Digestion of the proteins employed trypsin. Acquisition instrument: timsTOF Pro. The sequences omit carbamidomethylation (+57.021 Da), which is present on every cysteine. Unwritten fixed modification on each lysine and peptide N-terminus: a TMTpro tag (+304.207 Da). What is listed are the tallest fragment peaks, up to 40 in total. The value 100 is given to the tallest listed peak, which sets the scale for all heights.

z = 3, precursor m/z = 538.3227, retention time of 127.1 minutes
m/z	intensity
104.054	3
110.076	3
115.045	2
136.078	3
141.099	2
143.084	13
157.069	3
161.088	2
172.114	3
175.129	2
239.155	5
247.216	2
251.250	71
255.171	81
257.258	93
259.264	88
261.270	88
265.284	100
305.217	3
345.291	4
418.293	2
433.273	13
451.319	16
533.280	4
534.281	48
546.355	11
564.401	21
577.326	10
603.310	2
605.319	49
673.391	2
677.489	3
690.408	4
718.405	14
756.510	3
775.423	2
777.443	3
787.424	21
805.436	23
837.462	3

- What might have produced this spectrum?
  NDALSMIIK - almost certain, 99%

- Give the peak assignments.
  104.054  M immonium
451.319  y1
534.281  b2
564.401  y2
577.326  a3
605.319  b3
677.489  y3
690.408  a4
718.405  b4
777.443  a5
787.424  b5-H2O
805.436  b5

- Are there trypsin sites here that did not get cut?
  Missed sites: 0.

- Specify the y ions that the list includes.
  y1, y2 and y3.